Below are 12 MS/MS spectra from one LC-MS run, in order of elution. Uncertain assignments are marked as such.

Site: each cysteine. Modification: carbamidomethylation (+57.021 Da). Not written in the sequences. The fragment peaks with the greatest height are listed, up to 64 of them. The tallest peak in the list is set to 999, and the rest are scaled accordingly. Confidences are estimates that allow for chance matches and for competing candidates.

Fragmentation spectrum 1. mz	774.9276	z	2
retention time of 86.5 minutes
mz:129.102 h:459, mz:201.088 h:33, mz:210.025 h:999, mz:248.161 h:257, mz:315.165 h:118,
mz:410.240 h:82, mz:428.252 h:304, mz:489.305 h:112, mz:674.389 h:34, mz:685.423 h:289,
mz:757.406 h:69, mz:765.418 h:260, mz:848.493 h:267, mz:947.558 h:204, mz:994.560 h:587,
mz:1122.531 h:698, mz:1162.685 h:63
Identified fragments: 248.16 (y2 +TK), 489.31 (y5 +GAL), 685.42 (y7 +PV), 848.49 (y8 +Y), 947.56 (y9 +V), 1162.69 (y11 +SK), 674.39 (y13(2+) +AN), 201.09 (b2 +EA), 129.10 (y1-18), 765.42 (p-18(2+))
Proposed peptides: {"EAANSKVYPVGALTK via the M+1 peak": 0.99}

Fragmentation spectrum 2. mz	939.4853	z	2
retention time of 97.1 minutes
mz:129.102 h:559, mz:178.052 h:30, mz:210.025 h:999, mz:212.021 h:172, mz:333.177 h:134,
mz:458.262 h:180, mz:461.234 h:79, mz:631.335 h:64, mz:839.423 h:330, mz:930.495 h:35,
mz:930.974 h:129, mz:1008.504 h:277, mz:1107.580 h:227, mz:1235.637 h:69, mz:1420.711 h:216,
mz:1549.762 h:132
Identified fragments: 333.18 (y3 +GQ(+0.98)K), 461.23 (y4 +Q), 631.34 (y6 +AV), 1008.50 (y9 +TFE), 1107.58 (y10 +V), 1235.64 (y11 +Q), 1420.71 (y13 +GQ), 1549.76 (y14 +E), 839.42 (y15(2+) +K), 458.26 (b4), 129.10 (y1-18), 930.50 (p-18(2+)), 930.97 (p-17(2+))
Proposed peptides: {"SLKEGQQVTFEAVQGQ(+0.98)K": 0.90}

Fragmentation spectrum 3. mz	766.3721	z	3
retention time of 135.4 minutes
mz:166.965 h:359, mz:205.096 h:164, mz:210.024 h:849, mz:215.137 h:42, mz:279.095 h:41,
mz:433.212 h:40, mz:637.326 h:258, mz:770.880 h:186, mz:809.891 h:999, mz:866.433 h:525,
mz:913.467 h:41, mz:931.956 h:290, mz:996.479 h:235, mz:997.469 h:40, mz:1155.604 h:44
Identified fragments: 809.89 (y15(2+)), 866.43 (y16(2+) +I), 931.96 (y17(2+) +M), 996.48 (y18(2+) +E), 205.10 (b2 +FG), 433.21 (b4 +VE), 215.14 (internal-TI)
Proposed peptides: {"FGVEMIGANADTIDKAEDRSR via the M+2 peak": 0.90}

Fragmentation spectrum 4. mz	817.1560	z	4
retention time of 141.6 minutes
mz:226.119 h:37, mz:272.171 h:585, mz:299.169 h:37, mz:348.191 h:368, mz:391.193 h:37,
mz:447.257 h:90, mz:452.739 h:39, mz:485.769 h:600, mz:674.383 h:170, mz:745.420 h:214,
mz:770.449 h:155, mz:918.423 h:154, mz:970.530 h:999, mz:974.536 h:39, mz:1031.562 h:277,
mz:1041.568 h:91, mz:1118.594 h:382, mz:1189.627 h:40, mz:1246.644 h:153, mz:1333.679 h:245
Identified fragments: 674.38 (y6), 745.42 (y7 +A), 970.53 (y9 +PQ), 485.77 (y9(2+)), 1041.57 (y10 +A), 348.19 (b3 +AIY), 447.26 (b4 +V), 226.12 (internal-QP)
Proposed peptides: {"AIYVQPGGGYDKVEVGTCEAQAPQAGEITVR via the M+2 peak": 0.60}

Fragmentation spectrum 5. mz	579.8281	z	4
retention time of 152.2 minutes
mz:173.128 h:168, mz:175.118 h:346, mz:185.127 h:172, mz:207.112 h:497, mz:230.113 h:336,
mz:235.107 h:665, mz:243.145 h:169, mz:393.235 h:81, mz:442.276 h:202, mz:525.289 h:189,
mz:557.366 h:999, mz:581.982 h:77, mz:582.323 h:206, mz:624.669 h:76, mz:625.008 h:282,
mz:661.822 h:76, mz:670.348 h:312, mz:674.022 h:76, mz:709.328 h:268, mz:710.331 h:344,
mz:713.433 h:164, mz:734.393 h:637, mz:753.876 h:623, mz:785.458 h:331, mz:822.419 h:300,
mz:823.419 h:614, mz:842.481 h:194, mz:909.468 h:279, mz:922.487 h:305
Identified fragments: 557.37 (y5), 785.46 (y7 +PM), 393.24 (y7(2+)), 842.48 (y8 +G), 185.13 (b2 +AL)
Proposed peptides: {"ALAQTLAGKPTAVSYGPMPITVK via the M+2 peak": 0.60}

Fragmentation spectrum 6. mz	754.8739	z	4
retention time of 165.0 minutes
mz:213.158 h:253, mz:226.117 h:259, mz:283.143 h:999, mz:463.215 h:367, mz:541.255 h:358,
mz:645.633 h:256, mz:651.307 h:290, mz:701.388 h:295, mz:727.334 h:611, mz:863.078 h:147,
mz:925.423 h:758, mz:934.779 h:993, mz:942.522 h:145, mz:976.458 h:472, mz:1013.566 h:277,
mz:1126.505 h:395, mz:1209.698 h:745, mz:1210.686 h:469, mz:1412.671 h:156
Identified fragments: 701.39 (y6), 942.52 (y9 +AAV), 1013.57 (y10 +A), 1209.70 (y12 +PV), 934.78 (y27(3+)), 213.16 (b2 +VI)
Proposed peptides: {"VISEGGDFNHGFTYSGHPVAAAVGLENLR via the M+2 peak": 0.30, "VLSEGGDFNHGFTYSGHPVAAAVGLENLR via the M+2 peak": 0.30}
The I/L forms fit the peaks equally well.

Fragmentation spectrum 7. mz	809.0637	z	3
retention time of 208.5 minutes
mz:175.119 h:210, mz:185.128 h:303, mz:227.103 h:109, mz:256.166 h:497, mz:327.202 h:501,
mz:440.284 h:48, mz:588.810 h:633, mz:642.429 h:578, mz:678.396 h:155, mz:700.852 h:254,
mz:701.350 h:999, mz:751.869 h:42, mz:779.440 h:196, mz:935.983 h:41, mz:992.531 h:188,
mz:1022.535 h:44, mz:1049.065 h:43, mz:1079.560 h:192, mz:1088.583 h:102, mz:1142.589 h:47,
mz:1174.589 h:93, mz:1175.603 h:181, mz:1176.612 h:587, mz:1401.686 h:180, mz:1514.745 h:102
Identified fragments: 175.12 (y1 +R), 678.40 (y5), 779.44 (y6 +T), 1022.54 (y8 +GW), 1079.56 (y9 +G), 1176.61 (y10 +P), 588.81 (y10(2+))
Proposed peptides: {"LGDDM(+15.99)TGVDLGASPGGWTYQLVR via the M+1 peak": 0.90}

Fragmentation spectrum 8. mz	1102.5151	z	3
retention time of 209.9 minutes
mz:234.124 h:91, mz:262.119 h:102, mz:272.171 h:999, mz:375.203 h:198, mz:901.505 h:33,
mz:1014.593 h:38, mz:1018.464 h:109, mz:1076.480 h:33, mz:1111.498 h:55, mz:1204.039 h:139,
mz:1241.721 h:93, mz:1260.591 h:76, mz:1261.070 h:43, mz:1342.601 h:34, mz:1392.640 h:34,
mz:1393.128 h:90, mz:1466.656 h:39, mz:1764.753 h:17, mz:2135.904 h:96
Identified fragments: 272.17 (y2 +PR), 1018.46 (y18(2+)), 1111.50 (y20(2+) +AN(+0.98)), 1204.04 (y22(2+) +GQ), 1260.59 (y23(2+) +L), 1392.64 (y25(2+) +TY), 262.12 (b2 +NF), 375.20 (b3 +L), 234.12 (a2)
Proposed peptides: {"NFLFTYLGQAN(+0.98)GEFTQRPDAQMPAGYDPR": 0.85}

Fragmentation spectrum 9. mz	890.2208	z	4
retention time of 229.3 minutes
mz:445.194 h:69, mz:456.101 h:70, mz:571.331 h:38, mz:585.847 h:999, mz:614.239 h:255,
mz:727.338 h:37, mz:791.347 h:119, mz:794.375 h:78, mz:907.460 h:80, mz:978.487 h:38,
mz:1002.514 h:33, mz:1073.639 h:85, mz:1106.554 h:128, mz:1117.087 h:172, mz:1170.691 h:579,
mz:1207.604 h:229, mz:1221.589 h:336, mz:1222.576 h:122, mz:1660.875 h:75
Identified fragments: 1073.64 (y10), 1170.69 (y11 +P), 585.85 (y11(2+)), 907.46 (b7), 1207.60 (b11), 1660.88 (b16), 978.49 (b19-18(2+))
Proposed peptides: {"EFYKPLETGAAPATALPESQGDIPPLGYALAQLK via the M+1 peak": 0.60}

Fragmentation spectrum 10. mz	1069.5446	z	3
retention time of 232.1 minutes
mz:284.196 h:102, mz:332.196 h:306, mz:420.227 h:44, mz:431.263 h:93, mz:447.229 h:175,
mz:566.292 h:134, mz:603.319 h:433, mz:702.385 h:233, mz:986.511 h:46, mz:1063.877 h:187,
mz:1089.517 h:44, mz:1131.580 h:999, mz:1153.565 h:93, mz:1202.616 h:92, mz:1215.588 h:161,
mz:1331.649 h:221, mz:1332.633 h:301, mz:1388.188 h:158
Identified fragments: 447.23 (y4), 603.32 (y6 +GV), 702.39 (y7 +V), 420.23 (y8(2+) +H), 986.51 (y9 +F), 1215.59 (y11 +ND), 1331.65 (y23(2+)), 1388.19 (y24(2+) +L), 332.20 (b3 +FAL), 431.26 (b4 +V), 284.20 (internal-ALV)
Proposed peptides: {"FALVLDELKTEEFEVNLNDFHVGVGQSR via the M+1 peak": 0.90}

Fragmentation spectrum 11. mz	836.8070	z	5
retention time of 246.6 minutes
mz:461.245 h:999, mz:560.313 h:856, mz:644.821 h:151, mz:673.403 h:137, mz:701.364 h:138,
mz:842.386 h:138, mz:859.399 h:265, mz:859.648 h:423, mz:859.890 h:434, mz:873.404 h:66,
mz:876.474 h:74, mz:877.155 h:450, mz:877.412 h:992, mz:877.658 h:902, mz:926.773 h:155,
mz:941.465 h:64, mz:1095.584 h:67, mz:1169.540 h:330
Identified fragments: 461.25 (y5), 560.31 (y6 +V), 673.40 (y7 +I), 941.47 (y18(2+)), 877.41 (y24(3+)), 644.82 (b10(2+)), 701.36 (b11(2+) +I)
Proposed peptides: {"RPYTLDYLEHIFTEFEELHGDRHFSDDAAIVGGTAR via the M+2 peak": 0.60}

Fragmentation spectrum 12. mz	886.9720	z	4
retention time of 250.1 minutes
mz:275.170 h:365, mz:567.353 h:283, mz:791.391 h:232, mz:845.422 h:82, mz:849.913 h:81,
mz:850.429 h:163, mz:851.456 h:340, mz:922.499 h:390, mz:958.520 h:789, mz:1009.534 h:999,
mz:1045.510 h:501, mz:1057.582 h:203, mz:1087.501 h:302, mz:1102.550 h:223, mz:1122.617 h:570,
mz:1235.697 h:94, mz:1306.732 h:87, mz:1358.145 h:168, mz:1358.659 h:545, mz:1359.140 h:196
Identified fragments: 851.46 (y8), 922.50 (y9 +A), 1009.53 (y10 +S), 1122.62 (y11 +L), 1235.70 (y12 +L), 1306.73 (y13 +A), 791.39 (b16(2+))
Proposed peptides: {"LTGTGSCVFGAFPSKAEADKVLALLSATQTGFVAK via the M+2 peak": 0.60}

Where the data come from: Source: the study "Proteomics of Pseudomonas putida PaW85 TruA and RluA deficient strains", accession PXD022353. Source species: Pseudomonas putida KT2440. Proteolysis was carried out with trypsin. Measurements were performed with LTQ Orbitrap XL as the instrument.